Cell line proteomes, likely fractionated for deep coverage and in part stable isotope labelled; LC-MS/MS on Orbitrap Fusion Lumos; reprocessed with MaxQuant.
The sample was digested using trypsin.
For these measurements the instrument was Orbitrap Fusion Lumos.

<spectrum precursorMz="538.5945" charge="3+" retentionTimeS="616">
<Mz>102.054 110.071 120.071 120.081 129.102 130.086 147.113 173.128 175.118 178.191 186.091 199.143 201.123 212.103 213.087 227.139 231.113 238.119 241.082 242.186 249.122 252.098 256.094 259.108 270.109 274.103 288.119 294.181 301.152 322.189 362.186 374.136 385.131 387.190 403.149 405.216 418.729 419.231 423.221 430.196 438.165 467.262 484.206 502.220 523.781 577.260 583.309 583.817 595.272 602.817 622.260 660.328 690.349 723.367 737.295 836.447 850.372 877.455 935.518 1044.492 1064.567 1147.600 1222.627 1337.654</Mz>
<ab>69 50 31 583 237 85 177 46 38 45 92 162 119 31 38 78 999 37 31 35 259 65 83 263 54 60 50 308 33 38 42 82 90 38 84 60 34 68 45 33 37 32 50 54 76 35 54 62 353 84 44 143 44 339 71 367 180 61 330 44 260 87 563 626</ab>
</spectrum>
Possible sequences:
* EFDGTEVLKGDEFK	99%
Calculated monoisotopic mass: 1612.7621 Da
Explained intensity: 67%
Ion assignments: a1 102.054, Imm-F 120.081, y1-H2O 129.102, y1-NH3 130.086, y1 147.113, internal LK 242.186, a2 249.122, internal DGT-H2O 256.094, b2-H2O 259.108, internal GTE-H2O 270.109, internal DGT 274.103, internal GTE 288.119, y2 294.181, internal KGD 301.152, y6²⁺ 362.186, b3-H2O 374.136, y3-H2O 405.216, y7²⁺ 418.729, y3 423.221, internal KGDE 430.196, y9-H2O²⁺ 523.781, y5-H2O 577.260, y10²⁺ 583.309, y5 595.272, y11-H2O²⁺ 602.817, y12-H2O²⁺ 660.328, y6 723.367, y7 836.447, y8 935.518, y9 1064.567, y10-H2O 1147.600, y11 1222.627, y12 1337.654